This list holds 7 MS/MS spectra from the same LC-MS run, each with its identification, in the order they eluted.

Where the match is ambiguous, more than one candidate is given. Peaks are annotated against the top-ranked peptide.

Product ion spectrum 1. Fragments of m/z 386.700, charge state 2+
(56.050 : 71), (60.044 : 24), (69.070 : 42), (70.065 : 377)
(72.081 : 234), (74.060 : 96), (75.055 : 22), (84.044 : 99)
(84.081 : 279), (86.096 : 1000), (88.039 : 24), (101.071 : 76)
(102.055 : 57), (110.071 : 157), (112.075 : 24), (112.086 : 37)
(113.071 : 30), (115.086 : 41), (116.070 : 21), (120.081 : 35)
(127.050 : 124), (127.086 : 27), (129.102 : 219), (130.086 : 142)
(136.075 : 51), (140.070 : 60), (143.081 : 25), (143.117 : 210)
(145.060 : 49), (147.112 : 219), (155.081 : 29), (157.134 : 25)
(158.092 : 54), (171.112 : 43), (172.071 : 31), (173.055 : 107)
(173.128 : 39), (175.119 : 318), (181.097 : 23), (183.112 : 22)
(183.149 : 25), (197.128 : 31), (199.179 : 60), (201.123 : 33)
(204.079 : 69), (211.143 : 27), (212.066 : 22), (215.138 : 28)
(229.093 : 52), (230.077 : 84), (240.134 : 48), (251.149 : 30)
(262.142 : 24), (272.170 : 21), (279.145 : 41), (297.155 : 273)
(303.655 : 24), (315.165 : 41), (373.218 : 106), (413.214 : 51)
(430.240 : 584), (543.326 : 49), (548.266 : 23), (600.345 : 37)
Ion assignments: imm P 70.065, imm T 74.060, imm L/I 86.096, imm D 88.039, imm R-17 112.086, int(GP-28) 127.086, int(GI-28) 143.117, a2 145.060, int(GP) 155.081, y1-17 158.092, int(GI) 171.112, b2 173.055, y1 175.119, b3-18 212.066, b3 230.077, y3 373.218, y4-17 413.214, y4 430.240, y5 543.326, y6 600.345
Candidate sequences:
#1 GDGIGPTR, probability 0.99
Monoisotopic mass: 771.3875 Da
Matched intensity: 52%
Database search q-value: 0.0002
Precursor neutral mass: 771.385 Da

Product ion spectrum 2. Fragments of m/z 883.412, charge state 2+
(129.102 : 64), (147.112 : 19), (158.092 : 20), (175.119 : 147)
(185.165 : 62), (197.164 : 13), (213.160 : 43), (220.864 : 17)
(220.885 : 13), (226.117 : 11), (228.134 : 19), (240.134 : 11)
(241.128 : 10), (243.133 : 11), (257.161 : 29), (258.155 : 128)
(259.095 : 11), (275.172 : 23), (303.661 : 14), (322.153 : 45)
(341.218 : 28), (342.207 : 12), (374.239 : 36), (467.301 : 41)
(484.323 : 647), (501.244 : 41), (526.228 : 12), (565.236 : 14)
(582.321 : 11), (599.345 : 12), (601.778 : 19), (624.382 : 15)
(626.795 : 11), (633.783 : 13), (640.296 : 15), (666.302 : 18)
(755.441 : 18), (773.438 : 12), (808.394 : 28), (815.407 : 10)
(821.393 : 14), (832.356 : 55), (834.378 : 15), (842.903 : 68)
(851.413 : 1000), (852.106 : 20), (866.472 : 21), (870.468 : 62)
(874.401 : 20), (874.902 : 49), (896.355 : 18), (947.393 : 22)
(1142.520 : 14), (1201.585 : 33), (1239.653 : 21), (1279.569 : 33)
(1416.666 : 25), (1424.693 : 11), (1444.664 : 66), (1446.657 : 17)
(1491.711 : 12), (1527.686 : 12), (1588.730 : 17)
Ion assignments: y1-17 158.092, y1 175.119, y2-64 258.155, y2 322.153, y4-64 501.244, y4 565.236, b5-17 582.321, b5 599.345, y10-64(2+) 601.778, y10(2+) 633.783, b6 755.441, y7-64 832.356, p-64(2+) 851.413, b7 870.468, p-18(2+) 874.401, p-17(2+) 874.902, y7 896.355, y8-64 947.393, b10 1201.585, b12 1444.664
Candidate sequences:
#1 KIEEVRDAMENEM(ox)R, probability 0.99
Monoisotopic mass: 1764.8135 Da
Matched intensity: 54%
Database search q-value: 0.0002
Precursor neutral mass: 1764.809 Da

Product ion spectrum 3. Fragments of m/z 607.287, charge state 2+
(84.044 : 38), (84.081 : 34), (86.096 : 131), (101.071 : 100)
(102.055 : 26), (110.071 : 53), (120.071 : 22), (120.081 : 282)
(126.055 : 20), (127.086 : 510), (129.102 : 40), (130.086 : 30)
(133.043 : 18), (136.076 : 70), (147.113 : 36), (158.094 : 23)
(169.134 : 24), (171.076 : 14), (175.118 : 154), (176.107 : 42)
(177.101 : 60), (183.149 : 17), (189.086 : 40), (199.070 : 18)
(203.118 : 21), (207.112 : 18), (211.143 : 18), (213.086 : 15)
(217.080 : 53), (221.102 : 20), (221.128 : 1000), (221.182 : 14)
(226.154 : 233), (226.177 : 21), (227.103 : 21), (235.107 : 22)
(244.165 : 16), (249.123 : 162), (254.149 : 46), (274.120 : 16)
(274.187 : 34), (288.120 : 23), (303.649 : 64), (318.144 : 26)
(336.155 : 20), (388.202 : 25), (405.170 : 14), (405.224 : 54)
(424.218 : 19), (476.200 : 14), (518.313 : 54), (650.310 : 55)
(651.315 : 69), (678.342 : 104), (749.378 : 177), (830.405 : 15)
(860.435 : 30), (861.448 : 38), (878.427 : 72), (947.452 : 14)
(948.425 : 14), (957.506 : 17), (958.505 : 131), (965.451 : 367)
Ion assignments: imm E-18 84.044, imm L/I 86.096, imm E 102.055, imm F 120.081, imm C(cam) 133.043, y1-17 158.094, y1 175.118, int(SE-28) 189.086, int(SE-18) 199.070, int(FS-28) 207.112, int(SE) 217.080, a2 221.128, int(FS) 235.107, b2 249.123, int(C(cam)L) 274.120, y2 274.187, int(SEA) 288.120, b3-18 318.144, b3 336.155, y3-17 388.202, y3 405.224, int(AC(cam)LM) 476.200, y4 518.313, y5 678.342, y6 749.378, y7 878.427, y8-17 948.425, y8 965.451
Candidate sequences:
#1 TFSEAC(cam)LMVR, probability 0.99
Monoisotopic mass: 1212.5631 Da
Matched intensity: 60%
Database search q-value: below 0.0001
Precursor neutral mass: 1212.559 Da

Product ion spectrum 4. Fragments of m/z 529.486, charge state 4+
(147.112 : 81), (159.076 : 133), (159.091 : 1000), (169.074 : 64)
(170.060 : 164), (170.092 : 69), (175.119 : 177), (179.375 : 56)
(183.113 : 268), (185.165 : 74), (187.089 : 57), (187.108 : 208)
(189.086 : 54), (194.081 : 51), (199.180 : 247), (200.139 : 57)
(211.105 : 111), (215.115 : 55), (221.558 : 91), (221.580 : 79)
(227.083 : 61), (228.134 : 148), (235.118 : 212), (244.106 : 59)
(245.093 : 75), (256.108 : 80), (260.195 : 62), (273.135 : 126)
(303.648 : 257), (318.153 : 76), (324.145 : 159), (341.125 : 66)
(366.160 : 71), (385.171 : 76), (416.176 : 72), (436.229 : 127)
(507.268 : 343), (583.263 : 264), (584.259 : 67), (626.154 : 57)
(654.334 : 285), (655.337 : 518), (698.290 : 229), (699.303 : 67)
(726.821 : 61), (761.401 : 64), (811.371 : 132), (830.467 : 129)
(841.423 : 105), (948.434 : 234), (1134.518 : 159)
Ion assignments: imm W 159.091, y1 175.119, a2 200.139, b2-17 211.105, b2 228.134, y4 583.263, b9(2+) 584.259, y5 698.290, y6 811.371, y7 948.434, y8 1134.518
Candidate sequences:
#1 LNWGEPM(ox)HWHLDMYNR, probability 0.90
Monoisotopic mass: 2113.9251 Da
Matched intensity: 34%
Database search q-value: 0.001
Precursor neutral mass: 2113.915 Da

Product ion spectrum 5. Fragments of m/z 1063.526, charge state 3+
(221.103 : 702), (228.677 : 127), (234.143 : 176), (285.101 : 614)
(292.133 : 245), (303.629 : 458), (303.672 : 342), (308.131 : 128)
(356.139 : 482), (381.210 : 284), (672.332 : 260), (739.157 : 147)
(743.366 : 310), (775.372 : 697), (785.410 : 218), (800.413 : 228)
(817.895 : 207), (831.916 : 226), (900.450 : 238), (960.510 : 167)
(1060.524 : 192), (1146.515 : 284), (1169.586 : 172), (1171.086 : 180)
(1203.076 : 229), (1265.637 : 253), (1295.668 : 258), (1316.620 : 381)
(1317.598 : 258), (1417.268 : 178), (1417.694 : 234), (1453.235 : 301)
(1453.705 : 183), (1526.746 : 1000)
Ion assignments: b2-64 221.103, y2 234.143, b2 285.101, b3 356.139, y3 381.210, y5 672.332, b14(2+) 775.372, y6 785.410, b15(2+) 831.916, y7 900.450, y9 1146.515, b11 1169.586, y11 1316.620, b13-17 1417.694, y13 1526.746
Candidate sequences:
#1 M(ox)HAAYIRPGGVHQDLPLGLMDDIYQFSK, probability 0.90
Monoisotopic mass: 3187.5583 Da
Matched intensity: 58%
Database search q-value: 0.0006
Precursor neutral mass: 3187.556 Da

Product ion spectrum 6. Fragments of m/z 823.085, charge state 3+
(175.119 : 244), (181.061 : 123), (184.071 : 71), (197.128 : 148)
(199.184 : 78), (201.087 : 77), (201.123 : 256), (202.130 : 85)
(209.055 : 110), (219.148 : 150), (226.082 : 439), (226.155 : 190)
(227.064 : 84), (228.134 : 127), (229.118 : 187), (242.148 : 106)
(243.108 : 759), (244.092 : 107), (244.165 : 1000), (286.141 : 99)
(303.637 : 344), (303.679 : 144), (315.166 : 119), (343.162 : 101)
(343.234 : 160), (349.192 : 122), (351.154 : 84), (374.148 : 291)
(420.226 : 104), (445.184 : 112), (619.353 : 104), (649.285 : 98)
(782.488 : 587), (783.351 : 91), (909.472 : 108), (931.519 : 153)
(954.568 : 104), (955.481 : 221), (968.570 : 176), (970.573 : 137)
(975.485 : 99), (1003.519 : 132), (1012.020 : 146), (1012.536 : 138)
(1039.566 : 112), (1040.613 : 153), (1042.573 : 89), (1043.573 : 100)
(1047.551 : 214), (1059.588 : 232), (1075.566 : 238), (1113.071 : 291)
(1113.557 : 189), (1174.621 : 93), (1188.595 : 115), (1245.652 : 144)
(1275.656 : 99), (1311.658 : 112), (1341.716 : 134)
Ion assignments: b2-17 226.082, b2 243.108, y3 349.192, b3 374.148, y4 420.226, b4 445.184, y16(2+) 955.481, y17-17(2+) 1003.519, y17(2+) 1012.020, y18(2+) 1047.551, y19(2+) 1113.071
Candidate sequences:
#1 NQMALDLEQLLNHREELAAMK, probability 0.90
Monoisotopic mass: 2466.2359 Da
Matched intensity: 27%
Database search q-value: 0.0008
Precursor neutral mass: 2466.233 Da

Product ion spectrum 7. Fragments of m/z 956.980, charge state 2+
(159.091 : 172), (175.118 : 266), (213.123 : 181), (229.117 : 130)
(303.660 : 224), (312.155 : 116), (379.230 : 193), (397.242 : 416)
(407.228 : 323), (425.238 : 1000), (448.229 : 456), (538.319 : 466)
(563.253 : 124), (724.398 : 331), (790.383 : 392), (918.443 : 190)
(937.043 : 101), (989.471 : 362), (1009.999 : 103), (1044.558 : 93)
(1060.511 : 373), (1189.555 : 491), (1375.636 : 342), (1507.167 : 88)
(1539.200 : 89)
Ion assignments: imm W 159.091, y1 175.118, b3 312.155, a4 397.242, b4-18 407.228, b4 425.238, y3 448.229, b5 538.319, y4 563.253, b6 724.398, y7 790.383, y8 918.443, y9 989.471, y10 1060.511, y11 1189.555, y12 1375.636
Candidate sequences:
#1 (pyro)-QLSLLWEAAQGAVDSWR, probability 0.99
Monoisotopic mass: 1911.9479 Da
Matched intensity: 83%
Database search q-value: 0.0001
Precursor neutral mass: 1911.945 Da

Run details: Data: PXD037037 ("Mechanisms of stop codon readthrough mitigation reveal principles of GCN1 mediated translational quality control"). The study covers Caenorhabditis elegans and Homo sapiens. Proteins were subjected to digestion with trypsin. Acquired on Q Exactive HF with HCD.